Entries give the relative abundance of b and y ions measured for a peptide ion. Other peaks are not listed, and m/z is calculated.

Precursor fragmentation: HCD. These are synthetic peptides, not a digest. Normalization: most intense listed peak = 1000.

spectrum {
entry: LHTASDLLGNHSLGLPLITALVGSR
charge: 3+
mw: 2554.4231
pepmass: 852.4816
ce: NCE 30
175.119   20 "y1"; 251.150   750 "b2"; 319.172   60 "y3"; 352.198   120 "b3"; 418.241   20 "y4"; 513.819   90 "y10^2+";
531.325   50 "y5"; 580.296   60 "b11^2+"; 602.362   80 "y6"; 623.812   80 "b12^2+"; 625.294   20 "b6"; 680.354   20 "b13^2+";
703.410   170 "y7"; 708.865   240 "b14^2+"; 738.378   30 "b7"; 765.407   110 "b15^2+"; 816.494   120 "y8"; 908.484   20 "b9";
929.578   60 "y9"; 966.075   20 "y19^2+"; 1022.527   20 "b10"; 1026.631   1000 "y10"; 1067.105   70 "y21^2+"; 1102.624   110 "y22^2+";
1139.715   80 "y11"; 1153.147   380 "y23^2+"; 1196.736   230 "y12"; 1309.820   120 "y13"; 1396.852   110 "y14"; 1529.807   20 "b15"
}

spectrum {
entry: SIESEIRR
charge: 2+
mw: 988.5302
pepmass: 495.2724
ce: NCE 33
175.119   1000 "y1"; 201.123   710 "b2"; 330.166   70 "b3"; 330.693   530 "y5^2+"; 395.214   280 "y6^2+"; 444.304   140 "y3";
451.756   190 "y7^2+"; 573.347   80 "y4"; 660.379   300 "y5"; 789.421   440 "y6"; 815.426   260 "b7"
}

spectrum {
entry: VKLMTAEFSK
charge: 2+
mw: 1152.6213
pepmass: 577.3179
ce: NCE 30
147.113   100 "y1"; 228.171   330 "b2"; 234.145   60 "y2"; 341.255   130 "b3"; 381.213   100 "y3"; 472.295   30 "b4";
510.256   50 "y4"; 527.784   510 "y9^2+"; 573.343   10 "b5"; 581.293   80 "y5"; 682.341   220 "y6"; 773.423   20 "b7";
813.381   400 "y7"; 926.465   1000 "y8"; 1007.523   20 "b9"; 1054.560   60 "y9"
}

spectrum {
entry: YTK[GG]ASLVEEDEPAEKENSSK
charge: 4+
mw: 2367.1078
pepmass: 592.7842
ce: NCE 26
147.113   10 "y1"; 265.118   20 "b2"; 389.708   30 "b6^2+"; 435.220   20 "y4"; 439.243   20 "b7^2+"; 495.249   240 "y9^2+";
497.886   20 "y13^3+"; 503.764   20 "b8^2+"; 507.256   10 "b3"; 530.909   70 "y14^3+"; 559.770   80 "y10^2+"; 564.262   20 "y5";
568.604   10 "y15^3+"; 578.293   30 "b4"; 617.283   220 "y11^2+"; 665.325   50 "b5"; 681.805   420 "y12^2+"; 683.320   20 "b17^3+";
692.357   30 "y6"; 702.006   90 "y18^3+"; 735.689   60 "y19^3+"; 746.326   1000 "y13^2+"; 778.409   380 "b6"; 795.860   280 "y14^2+";
821.400   20 "y7"; 852.402   20 "y15^2+"; 877.478   70 "b7"; 892.437   20 "y8"; 989.490   130 "y9"; 1006.520   10 "b8";
1233.559   10 "y11"
}

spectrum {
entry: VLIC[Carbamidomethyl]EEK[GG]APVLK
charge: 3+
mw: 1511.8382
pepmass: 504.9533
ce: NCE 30
147.113   210 "y1"; 213.160   480 "b2"; 228.663   20 "y4^2+"; 260.197   240 "y2"; 326.244   30 "b3"; 359.265   30 "y3";
385.250   30 "y6^2+"; 449.771   20 "y7^2+"; 456.318   550 "y4"; 486.274   20 "b4"; 514.293   30 "y8^2+"; 527.355   330 "y5";
577.797   20 "b9^2+"; 594.308   1000 "y9^2+"; 615.317   10 "b5"; 650.850   850 "y10^2+"; 707.392   240 "y11^2+"; 744.360   10 "b6";
769.493   150 "y6"; 898.536   160 "y7"; 1027.578   300 "y8"; 1154.587   40 "b9"; 1187.609   150 "y9"
}

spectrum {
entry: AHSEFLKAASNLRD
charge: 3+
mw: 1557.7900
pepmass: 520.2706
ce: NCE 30
134.045   40 "y1"; 209.103   720 "b2"; 290.146   20 "y2"; 296.135   70 "b3"; 373.693   20 "y7^2+"; 403.230   50 "y3";
407.216   60 "b7^2+"; 437.741   160 "y8^2+"; 442.735   140 "b8^2+"; 478.253   40 "b9^2+"; 494.283   60 "y9^2+"; 517.273   80 "y4";
567.817   120 "y10^2+"; 572.246   220 "b5"; 604.305   350 "y5"; 632.338   100 "y11^2+"; 675.342   490 "y6"; 675.854   1000 "y12^2+";
685.330   290 "b6"; 744.384   60 "y13^2+"; 746.379   740 "y7"; 813.425   30 "b7"; 874.474   150 "y8"; 987.558   20 "y9"
}

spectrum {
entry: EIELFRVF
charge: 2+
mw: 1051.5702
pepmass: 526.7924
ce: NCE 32
166.086   180 "y1"; 243.134   150 "b2"; 265.155   40 "y2"; 372.177   40 "b3"; 421.256   280 "y3"; 568.324   770 "y4";
681.408   550 "y5"; 810.451   1000 "y6"; 923.535   30 "y7"
}

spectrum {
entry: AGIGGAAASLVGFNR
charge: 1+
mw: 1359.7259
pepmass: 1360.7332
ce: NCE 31
175.119   1000 "y1"; 289.162   170 "y2"; 427.230   220 "b6"; 493.252   450 "y4"; 498.267   300 "b7"; 569.304   370 "b8";
592.320   300 "y5"; 656.336   450 "b9"; 769.420   470 "b10"; 863.473   250 "y8"; 868.489   750 "b11"; 925.510   260 "b12";
1119.591   190 "y12"
}

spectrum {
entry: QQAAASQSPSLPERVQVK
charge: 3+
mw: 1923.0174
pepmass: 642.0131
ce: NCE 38
147.113   130 "y1"; 246.181   90 "y2"; 257.124   90 "b2"; 328.162   50 "b3"; 399.199   20 "b4"; 428.256   110 "y7^2+";
470.236   40 "b5"; 473.308   30 "y4"; 484.798   40 "y8^2+"; 557.268   10 "b6"; 576.840   210 "y10^2+"; 620.356   80 "y11^2+";
629.409   80 "y5"; 684.386   10 "y12^2+"; 726.365   10 "b14^2+"; 727.902   50 "y13^2+"; 758.452   40 "y6"; 763.420   30 "y14^2+";
855.505   1000 "y7"; 968.589   100 "y8"; 1055.621   190 "y9"; 1152.674   540 "y10"; 1239.706   190 "y11"
}

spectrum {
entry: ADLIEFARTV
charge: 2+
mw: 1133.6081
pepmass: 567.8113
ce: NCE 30
187.071   50 "b2"; 219.134   50 "y2"; 300.155   480 "b3"; 375.235   60 "y3"; 413.239   110 "b4"; 418.237   30 "y7^2+";
446.272   120 "y4"; 474.779   30 "y8^2+"; 542.282   50 "b5"; 593.341   370 "y5"; 722.383   1000 "y6"; 835.467   320 "y7";
916.489   50 "b8"; 1063.578   30 "y9"
}

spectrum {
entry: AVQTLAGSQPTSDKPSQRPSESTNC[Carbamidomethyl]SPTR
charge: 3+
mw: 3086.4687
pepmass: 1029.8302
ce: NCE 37
171.113   120 "b2"; 175.119   90 "y1"; 299.171   120 "b3"; 373.219   30 "y3"; 400.219   150 "b4"; 460.251   40 "y4";
513.303   30 "b5"; 835.373   30 "y7"; 852.392   170 "y15^2+"; 916.439   1000 "y16^2+"; 922.405   70 "y8"; 973.953   30 "y17^2+";
1017.469   40 "y18^2+"; 1067.993   20 "y19^2+"; 1116.519   460 "y20^2+"; 1180.548   40 "y21^2+"; 1224.064   80 "y22^2+"; 1235.532   170 "y11";
1252.575   230 "y23^2+"; 1288.094   310 "y24^2+"; 1344.636   90 "y25^2+"
}

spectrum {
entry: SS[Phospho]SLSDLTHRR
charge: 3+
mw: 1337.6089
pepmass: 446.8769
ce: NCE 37
175.119   620 "y1"; 234.643   50 "y3^2+"; 255.038   40 "b2"; 285.167   60 "y4^2+"; 341.709   930 "y5^2+"; 399.222   180 "y6^2+";
442.738   1000 "y7^2+"; 468.279   50 "y3"; 499.281   460 "y8^2+"; 542.797   130 "y9^2+"; 884.470   30 "y7"
}